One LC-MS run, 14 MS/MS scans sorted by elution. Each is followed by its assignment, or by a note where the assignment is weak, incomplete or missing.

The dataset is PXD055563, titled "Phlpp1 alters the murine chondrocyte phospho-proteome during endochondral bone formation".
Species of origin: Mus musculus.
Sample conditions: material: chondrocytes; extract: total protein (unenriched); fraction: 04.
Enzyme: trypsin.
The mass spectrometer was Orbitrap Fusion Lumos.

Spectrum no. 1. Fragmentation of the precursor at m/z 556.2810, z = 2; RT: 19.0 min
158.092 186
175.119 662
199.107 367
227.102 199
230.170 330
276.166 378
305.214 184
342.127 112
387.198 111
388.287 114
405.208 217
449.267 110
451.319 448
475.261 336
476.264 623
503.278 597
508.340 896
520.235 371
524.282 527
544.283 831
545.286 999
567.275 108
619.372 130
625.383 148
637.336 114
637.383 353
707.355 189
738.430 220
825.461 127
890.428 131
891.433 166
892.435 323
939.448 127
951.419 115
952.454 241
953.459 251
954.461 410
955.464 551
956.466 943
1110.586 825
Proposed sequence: (+304.21)-TADDETR (98%)
Share of listed intensity explained: 16%
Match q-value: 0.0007
Species: Mus musculus
Neutral mass: 1110.547 Da
Explained peaks:
mz,ion
158.09,y1-NH3
175.12,y1
276.17,y2
305.21,whole tag
387.20,y3-H2O
405.21,y3
520.24,y4
707.36,b4

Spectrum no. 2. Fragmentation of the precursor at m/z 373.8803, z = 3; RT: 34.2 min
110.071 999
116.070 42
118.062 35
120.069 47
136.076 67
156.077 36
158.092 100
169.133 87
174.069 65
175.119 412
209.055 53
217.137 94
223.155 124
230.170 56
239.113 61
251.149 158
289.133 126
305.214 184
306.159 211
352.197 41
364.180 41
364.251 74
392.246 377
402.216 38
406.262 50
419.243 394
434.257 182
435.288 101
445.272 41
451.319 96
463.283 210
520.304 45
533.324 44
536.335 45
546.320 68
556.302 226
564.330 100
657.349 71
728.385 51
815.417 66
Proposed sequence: (+304.21)-SATHLMR (99%)
Share of listed intensity explained: 79%
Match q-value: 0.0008
Species: Mus musculus
Neutral mass: 1118.619 Da
Explained peaks:
mz,ion
110.07,immonium H
158.09,y1-NH3
175.12,y1
223.16,int HL-CO
239.11,int TH
251.15,int HL
289.13,y2-NH3
305.21,whole tag
306.16,y2
352.20,int THL
364.25,a1
392.25,b1
402.22,y3-NH3
419.24,y3
435.29,a2
445.27,b2-H2O
463.28,b2
536.34,a3
546.32,b3-H2O
556.30,y4
564.33,b3
657.35,y5
728.39,y6

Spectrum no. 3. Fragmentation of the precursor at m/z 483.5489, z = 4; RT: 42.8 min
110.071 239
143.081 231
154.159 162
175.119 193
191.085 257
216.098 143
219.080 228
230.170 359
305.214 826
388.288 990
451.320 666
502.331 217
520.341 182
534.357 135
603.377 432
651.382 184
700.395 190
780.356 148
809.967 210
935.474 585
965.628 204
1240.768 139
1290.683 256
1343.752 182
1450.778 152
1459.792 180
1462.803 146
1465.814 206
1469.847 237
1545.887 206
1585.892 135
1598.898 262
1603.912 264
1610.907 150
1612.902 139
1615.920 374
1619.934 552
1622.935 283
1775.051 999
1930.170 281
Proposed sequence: (+304.21)-RTEEDLK(+304.21)K(+304.21) (90%)
Share of listed intensity explained: 19%
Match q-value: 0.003
Neutral mass: 1930.166 Da
Explained peaks:
mz,ion
305.21,whole tag
451.32,y1
935.47,b5
1240.77,y5

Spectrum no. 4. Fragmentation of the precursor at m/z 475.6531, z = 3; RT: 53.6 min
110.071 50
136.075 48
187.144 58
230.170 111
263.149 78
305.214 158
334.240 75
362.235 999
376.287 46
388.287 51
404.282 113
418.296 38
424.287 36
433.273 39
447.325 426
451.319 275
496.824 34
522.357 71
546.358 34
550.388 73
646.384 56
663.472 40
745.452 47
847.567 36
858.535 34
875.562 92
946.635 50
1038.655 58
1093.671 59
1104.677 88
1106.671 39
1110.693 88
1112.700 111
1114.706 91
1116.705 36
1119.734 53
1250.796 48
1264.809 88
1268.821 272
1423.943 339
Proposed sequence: (+304.21)-RTTVLVK(+304.21) (90%)
Share of listed intensity explained: 19%
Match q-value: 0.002
Species: Bos taurus
Neutral mass: 1423.937 Da
Explained peaks:
mz,ion
305.21,whole tag
451.32,y1
550.39,y2
646.38,b3-NH3
663.47,y3
745.45,b4-NH3
847.57,a5
858.54,b5-NH3
875.56,b5
946.64,y6-H2O

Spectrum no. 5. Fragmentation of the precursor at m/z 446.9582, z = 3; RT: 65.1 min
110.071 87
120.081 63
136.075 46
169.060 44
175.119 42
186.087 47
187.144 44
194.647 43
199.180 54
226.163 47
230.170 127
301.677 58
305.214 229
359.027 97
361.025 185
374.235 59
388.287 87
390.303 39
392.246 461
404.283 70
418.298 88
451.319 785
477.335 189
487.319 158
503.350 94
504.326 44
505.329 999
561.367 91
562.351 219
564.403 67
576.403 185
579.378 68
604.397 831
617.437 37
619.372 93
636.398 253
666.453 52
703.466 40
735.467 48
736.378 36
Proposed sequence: (+304.21)-SLVVGQK(+304.21) (99%)
Share of listed intensity explained: 75%
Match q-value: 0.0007
Species: Mus musculus
Neutral mass: 1337.853 Da
Explained peaks:
mz,ion
186.09,int GQ
226.16,y1++
305.21,whole tag
392.25,b1
451.32,y1
477.34,a2
487.32,b2-H2O
505.33,b2
561.37,y2-H2O
562.35,y2-NH3
576.40,a3
579.38,y2
604.40,b3
619.37,y3-NH3
636.40,y3
703.47,b4
735.47,y4

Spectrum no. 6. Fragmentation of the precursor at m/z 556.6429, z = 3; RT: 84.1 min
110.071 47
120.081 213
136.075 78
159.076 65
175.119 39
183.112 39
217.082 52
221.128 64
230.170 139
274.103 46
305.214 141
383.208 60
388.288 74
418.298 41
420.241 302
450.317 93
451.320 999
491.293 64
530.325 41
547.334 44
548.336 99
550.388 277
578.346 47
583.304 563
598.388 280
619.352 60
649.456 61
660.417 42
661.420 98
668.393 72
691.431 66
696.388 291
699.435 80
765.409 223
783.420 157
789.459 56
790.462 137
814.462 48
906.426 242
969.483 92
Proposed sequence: (+304.21)-DYLSADTFK(+304.21) (99%)
Share of listed intensity explained: 66%
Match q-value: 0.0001
Neutral mass: 1666.907 Da
Explained peaks:
mz,ion
120.08,immonium F
136.08,immonium Y
159.08,int SA
217.08,int DT
274.10,int SAD
305.21,whole tag
420.24,b1
451.32,y1
583.30,b2
598.39,y2
668.39,a3
696.39,b3
699.44,y3
765.41,b4-H2O
783.42,b4
814.46,y4
969.48,b6

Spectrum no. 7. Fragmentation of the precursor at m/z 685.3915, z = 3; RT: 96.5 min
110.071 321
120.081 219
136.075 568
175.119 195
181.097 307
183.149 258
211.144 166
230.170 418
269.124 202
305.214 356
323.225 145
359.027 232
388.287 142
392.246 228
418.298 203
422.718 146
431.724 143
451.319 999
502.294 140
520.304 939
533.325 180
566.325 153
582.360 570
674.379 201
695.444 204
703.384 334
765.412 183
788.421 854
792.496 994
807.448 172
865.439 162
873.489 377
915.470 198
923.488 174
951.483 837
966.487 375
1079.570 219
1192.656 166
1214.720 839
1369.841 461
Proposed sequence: (+304.21)-SQPGNYPTLPLMK(+304.21) (99%)
Share of listed intensity explained: 55%
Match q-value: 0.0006
Species: Mus musculus
Neutral mass: 2053.153 Da
Explained peaks:
mz,ion
136.08,immonium Y
183.15,int LP-CO
211.14,int LP
269.12,int PGN
305.21,whole tag
392.25,b1
451.32,y1
502.29,b2-H2O
520.30,b2
582.36,y2
674.38,b4
695.44,y3
788.42,b5
792.50,y4
923.49,a6
951.48,b6

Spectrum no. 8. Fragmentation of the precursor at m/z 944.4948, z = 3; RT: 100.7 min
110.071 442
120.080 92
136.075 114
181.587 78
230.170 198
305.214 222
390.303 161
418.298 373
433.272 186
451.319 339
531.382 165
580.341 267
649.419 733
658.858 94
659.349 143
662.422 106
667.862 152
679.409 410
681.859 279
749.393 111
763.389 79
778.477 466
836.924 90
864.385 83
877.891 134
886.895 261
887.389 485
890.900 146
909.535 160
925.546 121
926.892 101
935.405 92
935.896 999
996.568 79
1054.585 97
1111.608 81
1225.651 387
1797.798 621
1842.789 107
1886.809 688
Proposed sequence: (+304.21)-QFVVFEGNHYFYSPYPTK(+304.21) (99%)
Share of listed intensity explained: 47%
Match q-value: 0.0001
Species: Mus musculus
Neutral mass: 2830.463 Da
Explained peaks:
mz,ion
110.07,immonium H
120.08,immonium F
136.08,immonium Y
305.21,whole tag
433.27,b1
451.32,y1
580.34,b2
649.42,y3
679.41,b3
681.86,b9++
763.39,b10++
778.48,b4
836.92,b11++
909.54,y5
925.55,b5
996.57,y6
1054.59,b6
1111.61,b7
1225.65,b8

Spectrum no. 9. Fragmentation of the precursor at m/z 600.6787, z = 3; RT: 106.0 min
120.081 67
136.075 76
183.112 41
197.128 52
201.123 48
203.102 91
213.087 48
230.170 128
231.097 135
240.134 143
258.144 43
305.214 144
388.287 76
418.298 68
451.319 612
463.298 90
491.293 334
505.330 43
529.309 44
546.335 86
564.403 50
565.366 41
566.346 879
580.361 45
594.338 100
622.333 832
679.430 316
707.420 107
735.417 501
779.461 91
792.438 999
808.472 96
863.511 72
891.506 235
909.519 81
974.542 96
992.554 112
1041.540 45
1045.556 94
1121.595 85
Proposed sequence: (+304.21)-WMIGVTEIDK(+304.21) (99%)
Share of listed intensity explained: 86%
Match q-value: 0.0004
Species: Mus musculus
Neutral mass: 1799.014 Da
Explained peaks:
mz,ion
183.11,int VT-H2O
201.12,int VT
203.10,int TE-CO
213.09,int TE-H2O
231.10,int TE
240.13,int GVT-H2O
258.14,int GVT
305.21,whole tag
451.32,y1
463.30,a1
491.29,b1
566.35,y2
594.34,a2
622.33,b2
679.43,y3
707.42,a3
735.42,b3
792.44,b4
808.47,y4
863.51,a5
891.51,b5
909.52,y5
974.54,b6-H2O
992.55,b6
1121.60,b7

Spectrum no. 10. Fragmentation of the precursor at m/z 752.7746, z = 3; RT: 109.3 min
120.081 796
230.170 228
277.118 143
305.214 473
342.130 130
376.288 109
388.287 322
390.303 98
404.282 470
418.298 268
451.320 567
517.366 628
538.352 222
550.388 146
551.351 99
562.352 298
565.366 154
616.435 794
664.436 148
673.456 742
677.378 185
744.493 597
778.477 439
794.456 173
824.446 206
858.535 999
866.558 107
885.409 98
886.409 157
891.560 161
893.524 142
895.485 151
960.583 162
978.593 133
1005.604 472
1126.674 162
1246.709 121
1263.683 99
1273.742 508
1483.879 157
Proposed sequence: (+304.21)-IFVGGLSANTVVEDVK(+304.21) (99%)
Share of listed intensity explained: 33%
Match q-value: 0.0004
Neutral mass: 2255.302 Da
Explained peaks:
mz,ion
120.08,immonium F
305.21,whole tag
390.30,a1
418.30,b1
451.32,y1
550.39,y2
565.37,b2
664.44,b3
778.48,b5
794.46,y4
891.56,b6
893.52,y5
960.58,b7-H2O
978.59,b7
1246.71,b10-H2O

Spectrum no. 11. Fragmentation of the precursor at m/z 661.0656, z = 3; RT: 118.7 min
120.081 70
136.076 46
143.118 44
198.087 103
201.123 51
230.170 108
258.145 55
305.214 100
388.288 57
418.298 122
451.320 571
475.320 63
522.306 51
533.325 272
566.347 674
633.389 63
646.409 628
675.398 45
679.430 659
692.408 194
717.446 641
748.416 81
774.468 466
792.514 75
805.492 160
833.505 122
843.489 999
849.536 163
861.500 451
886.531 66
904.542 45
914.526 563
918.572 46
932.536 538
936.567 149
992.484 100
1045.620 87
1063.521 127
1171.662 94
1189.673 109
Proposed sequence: (+304.21)-IDLAGSALSGILDK(+304.21) (99%)
Share of listed intensity explained: 84%
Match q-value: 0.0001
Species: Mus musculus
Neutral mass: 1980.175 Da
Explained peaks:
mz,ion
201.12,int LS
258.15,int LSG
305.21,whole tag
418.30,b1
451.32,y1
533.33,b2
566.35,y2
646.41,b3
679.43,y3
717.45,b4
774.47,b5
792.51,y4
833.51,a6
843.49,b6-H2O
849.54,y5
861.50,b6
904.54,a7
914.53,b7-H2O
932.54,b7
936.57,y6
1045.62,b8
1171.66,b10-H2O
1189.67,b10
Likely also present: (+304.21)-GLGTDEDAIIGILAYR/3 at m/z 661.04, with b2 475.32, y4 522.31, b4 633.39, y6 692.41, b5 748.42, y7 805.49, y8 918.57, b7 992.48, b8 1063.52

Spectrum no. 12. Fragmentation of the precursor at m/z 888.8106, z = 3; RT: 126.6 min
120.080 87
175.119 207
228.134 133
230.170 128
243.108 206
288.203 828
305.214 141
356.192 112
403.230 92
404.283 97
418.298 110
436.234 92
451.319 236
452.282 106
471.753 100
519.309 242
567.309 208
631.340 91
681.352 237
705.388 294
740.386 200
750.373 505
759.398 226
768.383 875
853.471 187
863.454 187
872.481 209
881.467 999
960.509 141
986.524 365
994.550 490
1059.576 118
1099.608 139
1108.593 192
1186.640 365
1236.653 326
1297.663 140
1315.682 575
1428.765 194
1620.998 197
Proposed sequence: (+304.21)-FDNSLINQIESLNIQVEDIR (99%)
Share of listed intensity explained: 83%
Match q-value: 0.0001
Species: Mus musculus
Neutral mass: 2663.410 Da
Explained peaks:
mz,ion
120.08,immonium F
175.12,y1
228.13,int IN
243.11,int NQ
288.20,y2
305.21,whole tag
356.19,int INQ
403.23,y3
452.28,b1
567.31,b2
631.34,y5
681.35,b3
740.39,a4
750.37,b4-H2O
759.40,y6
768.38,b4
853.47,a5
863.45,b5-H2O
872.48,y7
881.47,b5
986.52,y8
994.55,b6
1099.61,y9
1108.59,b7
1186.64,y10
1236.65,b8
1297.66,y11-H2O
1315.68,y11
1428.77,y12

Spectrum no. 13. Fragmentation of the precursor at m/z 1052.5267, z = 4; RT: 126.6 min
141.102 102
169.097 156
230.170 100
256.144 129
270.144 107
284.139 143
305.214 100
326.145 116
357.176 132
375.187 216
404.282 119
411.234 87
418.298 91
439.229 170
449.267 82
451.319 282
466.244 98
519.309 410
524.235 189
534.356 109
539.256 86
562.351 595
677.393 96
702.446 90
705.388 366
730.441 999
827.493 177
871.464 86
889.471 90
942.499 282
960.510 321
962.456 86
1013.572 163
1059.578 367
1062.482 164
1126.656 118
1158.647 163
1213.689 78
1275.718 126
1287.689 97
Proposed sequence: (+304.21)-SGLPAPWLSLSGDDSGDLLPGGNLPPEAEPQGANAFPATS (60%)
Neutral mass: 4206.078 Da
Explained peaks:
mz,ion
270.14,int PAT
305.21,whole tag
326.15,int PGGN
357.18,y4-H2O
375.19,y4
439.23,int PGGNL
449.27,b2
524.24,int PPEAE
534.36,a3
539.26,int PQGANA
562.35,b3
702.45,a5
730.44,b5
827.49,b6
1013.57,b7
1126.66,b8
1213.69,b9

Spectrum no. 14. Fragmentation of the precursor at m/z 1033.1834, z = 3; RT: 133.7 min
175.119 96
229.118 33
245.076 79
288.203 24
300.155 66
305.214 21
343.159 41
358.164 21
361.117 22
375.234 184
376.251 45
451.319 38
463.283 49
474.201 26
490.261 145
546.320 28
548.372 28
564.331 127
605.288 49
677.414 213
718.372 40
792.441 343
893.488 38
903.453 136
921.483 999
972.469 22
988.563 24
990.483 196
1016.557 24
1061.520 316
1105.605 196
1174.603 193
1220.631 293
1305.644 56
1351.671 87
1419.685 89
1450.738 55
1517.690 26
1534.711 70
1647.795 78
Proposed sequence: (+304.21)-ASTLDEIADMVLDNMIASGQLDDSIR (99%)
Share of listed intensity explained: 98%
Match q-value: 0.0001
Species: Mus musculus
Neutral mass: 3096.528 Da
Explained peaks:
mz,ion
175.12,y1
229.12,int LD
245.08,int DE
288.20,y2
300.16,int IAD
305.21,whole tag
343.16,int LDN
361.12,int DNM
375.23,y3
376.25,b1
463.28,b2
474.20,int LDNM
490.26,y4
546.32,b3-H2O
564.33,b3
605.29,y5
677.41,b4
718.37,y6
792.44,b5
893.49,a6
903.45,y8
921.48,b6
972.47,y9-H2O
990.48,y9
1016.56,b7-H2O
1061.52,y10
1105.61,b8
1174.60,y11
1220.63,b9
1305.64,y12
1351.67,b10
1419.69,y13
1450.74,b11
1517.69,y14-NH3
1534.71,y14
1647.80,y15